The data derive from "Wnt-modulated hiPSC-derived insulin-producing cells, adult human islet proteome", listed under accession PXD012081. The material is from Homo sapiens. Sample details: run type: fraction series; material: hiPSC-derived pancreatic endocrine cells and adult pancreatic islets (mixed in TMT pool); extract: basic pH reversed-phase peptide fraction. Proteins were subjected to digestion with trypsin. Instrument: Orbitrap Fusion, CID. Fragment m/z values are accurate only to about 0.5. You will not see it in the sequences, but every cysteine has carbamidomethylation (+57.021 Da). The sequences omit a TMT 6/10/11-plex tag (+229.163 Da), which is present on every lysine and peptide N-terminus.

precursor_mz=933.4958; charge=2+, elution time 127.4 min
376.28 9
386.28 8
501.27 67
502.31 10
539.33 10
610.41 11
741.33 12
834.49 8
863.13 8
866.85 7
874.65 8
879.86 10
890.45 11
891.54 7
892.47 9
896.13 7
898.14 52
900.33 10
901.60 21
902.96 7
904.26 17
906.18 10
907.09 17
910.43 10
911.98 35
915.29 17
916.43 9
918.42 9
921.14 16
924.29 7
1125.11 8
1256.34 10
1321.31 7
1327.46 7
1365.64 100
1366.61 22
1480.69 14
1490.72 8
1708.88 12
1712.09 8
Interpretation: GVN(+0.98)SFQVYMAYK
Conf.: highly likely
Not ruled out: n/a
Molecular formula: C81[13C]8H134N16[15N]2O23S
Matched intensity: 48%
Backbone bonds with an ion: 7 of 11
Observed mass: 1864.977 Da
Order not shown by the fragments: G1-V2, S4-V7
Ions assigned: y(1) (376.28) | b(2) (386.28) | b(3) (501.27) | b(3) M+1 (502.31) | y(2) (539.33) | y(3) (610.41) | y(4) (741.33) | y(5) (904.26) | precursor-H2O^2 (924.29) | b(10) (1327.46) | y(9) (1365.64) | y(9) M+1 (1366.61) | y(10) (1480.69) | b(11) (1490.72)